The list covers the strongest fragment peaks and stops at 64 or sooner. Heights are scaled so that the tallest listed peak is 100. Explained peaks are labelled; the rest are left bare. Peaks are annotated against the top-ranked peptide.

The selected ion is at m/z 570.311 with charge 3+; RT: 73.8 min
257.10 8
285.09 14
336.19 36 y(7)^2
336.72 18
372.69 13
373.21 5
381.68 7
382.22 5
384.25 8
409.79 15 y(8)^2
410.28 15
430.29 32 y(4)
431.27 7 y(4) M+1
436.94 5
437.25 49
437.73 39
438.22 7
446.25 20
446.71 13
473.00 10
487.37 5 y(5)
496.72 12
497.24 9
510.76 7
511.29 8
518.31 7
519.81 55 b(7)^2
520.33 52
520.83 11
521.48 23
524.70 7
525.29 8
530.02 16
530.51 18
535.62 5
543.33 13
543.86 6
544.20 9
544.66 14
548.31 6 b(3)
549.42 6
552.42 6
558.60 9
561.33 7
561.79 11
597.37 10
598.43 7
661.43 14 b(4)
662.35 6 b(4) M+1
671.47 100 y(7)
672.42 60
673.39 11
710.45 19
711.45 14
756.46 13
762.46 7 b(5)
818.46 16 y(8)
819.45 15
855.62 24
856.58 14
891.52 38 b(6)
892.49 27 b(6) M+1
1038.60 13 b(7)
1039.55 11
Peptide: [+304.2071]-GDALTEFPSGAALR (confidence 99%)
Molecular formula: C69[13C]7H122N18[15N]2O24; Calculated monoisotopic mass: 1707.9116 Da; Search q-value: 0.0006

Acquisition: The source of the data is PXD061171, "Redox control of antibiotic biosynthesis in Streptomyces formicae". Species of origin: Streptomyces formicae. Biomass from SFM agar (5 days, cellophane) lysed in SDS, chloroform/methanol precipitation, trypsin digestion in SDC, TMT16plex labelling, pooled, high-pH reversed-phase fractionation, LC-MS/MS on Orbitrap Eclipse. The sample: material: whole-cell biomass; medium: SFM agar; time: 5 days growth. The proteins underwent trypsin digestion. Instrument and fragmentation method: Orbitrap Eclipse, CID. Fragment tolerance: 0.5 m/z.